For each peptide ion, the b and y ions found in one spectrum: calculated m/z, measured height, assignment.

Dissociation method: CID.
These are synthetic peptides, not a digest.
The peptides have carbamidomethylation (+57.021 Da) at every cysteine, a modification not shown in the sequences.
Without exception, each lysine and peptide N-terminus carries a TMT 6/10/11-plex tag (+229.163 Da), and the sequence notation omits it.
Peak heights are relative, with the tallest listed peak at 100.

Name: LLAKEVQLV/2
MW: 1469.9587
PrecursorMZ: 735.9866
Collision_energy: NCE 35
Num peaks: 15
343.2543 6 b1
442.8203 5 b4++
456.3383 6 b2
507.3416 17 b5++
508.3211 10 y7++
527.3754 3 b3
556.8758 29 b6++
620.9051 100 b7++
677.4471 72 b8++
884.6334 2 b4
944.5978 4 y6
1013.6760 3 b5
1015.6349 7 y7
1112.7444 6 b6
1128.7190 8 y8

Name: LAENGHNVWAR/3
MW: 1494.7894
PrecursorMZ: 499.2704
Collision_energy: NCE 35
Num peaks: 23
175.1190 5 y1
246.1561 5 y2
343.2543 4 b1
391.7065 31 y6++
414.2914 8 b2
420.2172 10 y7++
426.2323 42 b6++
432.2354 39 y3
477.2386 29 y8++
483.2538 68 b7++
531.3038 47 y4
532.7880 29 b8++
541.7599 3 y9++
543.3340 35 b3
577.2785 3 y10++
625.8276 6 b9++
645.3467 100 y5
657.3769 13 b4
661.3462 17 b10++
714.3984 49 b5
782.4056 6 y6
839.4271 2 y7
851.4573 1 b6

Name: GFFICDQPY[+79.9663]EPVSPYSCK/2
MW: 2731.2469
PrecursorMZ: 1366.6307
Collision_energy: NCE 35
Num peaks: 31
434.2601 3 b2
536.3064 3 y2
581.3285 9 b3
623.3384 6 y3
694.4125 9 b4
786.4017 3 y4
818.3700 1 y11++
854.4432 8 b5
882.3993 2 y12++
883.4545 25 y5
939.9128 2 y13++
969.4702 100 b6
970.4865 78 y6
1019.9281 1 y14++
1069.5549 8 y7
1076.4701 1 y15++
1097.5287 56 b7
1150.0043 4 y16++
1166.6077 37 y8
1194.5815 3 b8
1223.5386 2 y17++
1295.6503 11 y9
1437.6112 4 b9
1538.6799 7 y10
1566.6538 18 b10
1635.7328 34 y11
1663.7065 1 b11
1762.7749 19 b12
1763.7913 15 y12
1849.8070 2 b13
1878.8182 2 y13

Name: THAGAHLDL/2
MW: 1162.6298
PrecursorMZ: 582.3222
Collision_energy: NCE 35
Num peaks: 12
402.7193 63 b6++
459.2614 41 b7++
468.2768 6 b2
497.2718 6 y4
516.7748 100 b8++
539.3139 4 b3
568.3090 1 y5
596.3354 3 b4
625.3304 2 y6
667.3725 18 b5
696.3675 2 y7
804.4314 6 b6

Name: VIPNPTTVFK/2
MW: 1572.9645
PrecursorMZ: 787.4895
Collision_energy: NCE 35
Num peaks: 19
329.2386 35 b1
376.2757 6 y1
442.3227 49 b2
461.2840 2 y6++
523.3442 16 y2
566.8318 1 y8++
622.4125 7 y3
623.3738 8 y9++
653.4184 12 b4
723.4603 5 y4
824.5079 1 y5
851.5188 1 b6
921.5607 21 y6
952.5665 3 b7
1035.6036 4 y7
1051.6349 4 b8
1132.6564 100 y8
1198.7034 4 b9
1245.7405 11 y9

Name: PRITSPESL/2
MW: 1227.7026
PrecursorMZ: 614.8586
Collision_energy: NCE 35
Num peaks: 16
219.1339 5 y2
327.2230 3 b1
349.2315 3 b4++
392.7476 8 b5++
441.2740 6 b6++
445.2293 12 y4
483.3241 7 b2
505.7953 100 b7++
532.2613 4 y5
549.3113 61 b8++
596.4081 10 b3
697.4558 7 b4
784.4879 18 b5
902.4942 2 y8
1010.5832 23 b7
1097.6152 3 b8

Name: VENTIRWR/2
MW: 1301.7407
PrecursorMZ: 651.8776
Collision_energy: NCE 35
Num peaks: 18
315.6954 1 y4++
329.2386 14 b1
361.1983 16 y2
423.2407 7 y6++
458.2812 41 b2
471.7821 25 b6++
487.7620 9 y7++
517.2994 6 y3
564.8218 16 b7++
572.3242 20 b3
630.3834 100 y4
673.3718 8 b4
731.4311 7 y5
786.4559 17 b5
845.4741 31 y6
942.5570 16 b6
974.5167 11 y7
1128.6364 22 b7

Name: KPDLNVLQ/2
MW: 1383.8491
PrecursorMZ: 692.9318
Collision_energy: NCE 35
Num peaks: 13
260.1605 1 y2
456.7996 3 b4++
513.8210 46 b5++
563.3552 100 b6++
586.3559 2 y5
587.4281 15 b1
619.8973 74 b7++
798.4356 5 y7
799.5078 11 b3
912.5919 2 b4
1026.6348 3 b5
1125.7032 4 b6
1238.7872 2 b7

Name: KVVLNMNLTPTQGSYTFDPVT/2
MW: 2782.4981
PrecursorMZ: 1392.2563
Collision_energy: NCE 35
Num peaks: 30
587.4281 6 b1
686.4965 8 b2
784.9836 1 b10++
785.5649 10 b3
835.5074 2 b11++
842.3931 1 y7
898.6490 10 b4
899.5367 6 b12++
928.0474 3 b13++
971.5634 7 b14++
986.4465 2 y9
1012.6919 12 b5
1053.0951 7 b15++
1103.6189 7 b16++
1114.5051 2 y10
1143.7324 12 b6
1177.1532 8 b17++
1234.6666 63 b18++
1257.7754 18 b7
1283.1930 6 b19++
1312.6056 22 y12
1332.7272 30 b20++
1370.8594 25 b8
1413.6532 2 y13
1471.9071 100 b9
1640.7803 1 y15
1670.0076 6 b11
1798.0660 11 b12
1855.0875 3 b13
1942.1196 4 b14

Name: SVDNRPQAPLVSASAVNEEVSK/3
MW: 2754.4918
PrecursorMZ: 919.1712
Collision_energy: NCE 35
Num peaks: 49
317.2022 4 b1
376.2757 10 y1
401.2245 2 b5++
416.2707 4 b2
463.3078 26 y2
513.7802 1 b7++
531.2976 65 b3
549.2987 5 b8++
562.3762 20 y3
597.8251 2 b9++
645.3405 2 b4
654.3671 12 b10++
691.4188 22 y4
703.9013 22 b11++
724.8933 1 y12++
747.4173 14 b12++
782.9359 15 b13++
801.4417 5 b5
820.4614 16 y5
826.4519 35 b14++
829.9617 2 y14++
861.9705 31 b15++
865.4803 3 y15++
898.4944 7 b6
911.5046 5 b16++
934.5043 32 y6
968.5261 28 b17++
978.0360 1 y17++
1026.5530 2 b7
1033.0474 14 b18++
1033.5728 37 y7
1056.0865 1 y18++
1097.5901 40 b8
1104.6099 25 y8
1113.1080 100 y19++
1147.1029 25 b20++
1170.6215 5 y20++
1190.6189 9 b21++
1191.6418 15 y9
1220.1556 6 y21++
1262.6790 4 y10
1307.7269 2 b10
1349.7109 8 y11
1406.7953 6 b11
1448.7794 2 y12
1493.8274 1 b12
1564.8645 2 b13
1658.9163 2 y14
1722.9336 1 b15

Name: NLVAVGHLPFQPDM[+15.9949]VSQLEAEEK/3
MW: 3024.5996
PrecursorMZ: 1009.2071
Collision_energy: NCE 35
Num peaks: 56
344.2131 6 b1
376.2757 23 y1
457.2972 10 b2
460.7794 46 b7++
474.2660 2 y6++
505.3183 23 y2
517.3214 38 b8++
556.3656 21 b3
565.8478 2 b9++
627.4027 29 b4
631.3455 4 y9++
634.3609 15 y3
639.3820 25 b10++
703.4113 83 b11++
705.3980 38 y4
726.4711 40 b5
751.9377 4 b12++
762.3766 2 y11++
783.4926 42 b6
809.4512 44 b13++
810.9031 19 y12++
834.4406 35 y5
874.9323 6 y13++
882.9689 15 b14++
920.5515 75 b7
932.5031 35 b15++
947.5247 33 y6
948.4666 19 y14++
976.0191 13 b16++
996.9929 46 y15++
1033.6356 100 b8
1040.0483 17 b17++
1053.5349 37 y16++
1075.5833 13 y7
1096.5905 17 b18++
1122.0645 4 y17++
1130.6884 4 b9
1150.5752 6 y18++
1161.1117 23 b19++
1162.6154 52 y8
1196.6302 12 b20++
1200.1094 6 y19++
1235.6279 8 y20++
1261.1516 17 b21++
1261.6837 35 y9
1277.7567 8 b10
1285.1621 6 y21++
1325.6729 19 b22++
1341.7041 4 y22++
1405.8153 27 b11
1408.7191 17 y10
1523.7461 2 y11
1617.8950 4 b13
1620.7988 50 y12
1863.9989 4 b15
1992.9785 6 y15

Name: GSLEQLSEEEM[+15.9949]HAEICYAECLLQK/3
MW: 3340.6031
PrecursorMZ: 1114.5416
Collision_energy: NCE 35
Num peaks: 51
376.2757 26 y1
487.3078 15 b3
504.3343 24 y2
545.8101 3 y7++
616.3503 12 b4
617.4184 32 y3
627.3417 6 y8++
707.3571 6 y9++
730.5024 12 y4
744.4089 29 b5
808.3772 32 b12++
828.4203 3 y11++
843.8958 41 b13++
857.4930 29 b6
863.9389 9 y12++
890.5331 41 y5
908.4171 100 b14++
932.4684 56 y13++
944.5250 18 b7
964.9591 79 b15++
1005.9861 6 y14++
1019.5757 41 y6
1044.9744 32 b16++
1070.5073 44 y15++
1073.5676 38 b8
1090.6128 47 y7
1126.5061 6 b17++
1135.0287 3 y16++
1162.0247 21 b18++
1199.5499 6 y17++
1202.6102 21 b9
1226.5459 32 b19++
1243.0659 21 y18++
1253.6761 47 y8
1299.6080 12 y19++
1306.5613 18 b20++
1331.6528 38 b10
1363.1033 38 b21++
1363.6373 15 y20++
1413.7068 71 y9
1419.6453 21 b22++
1428.1586 9 y21++
1478.6882 18 b11
1483.6746 38 b23++
1484.7006 6 y22++
1526.7909 44 y10
1528.2167 6 y23++
1615.7471 9 b12
1655.8334 35 y11
1726.8706 21 y12
1863.9294 3 y13

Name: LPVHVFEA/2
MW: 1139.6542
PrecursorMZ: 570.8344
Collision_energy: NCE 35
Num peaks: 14
219.0975 1 y2
338.7208 42 b4++
343.2543 2 b1
366.1660 6 y3
388.2550 51 b5++
461.7892 35 b6++
465.2344 2 y4
526.3105 100 b7++
539.3754 12 b3
602.2933 3 y5
676.4344 13 b4
775.5027 19 b5
798.4145 2 y7
922.5712 2 b6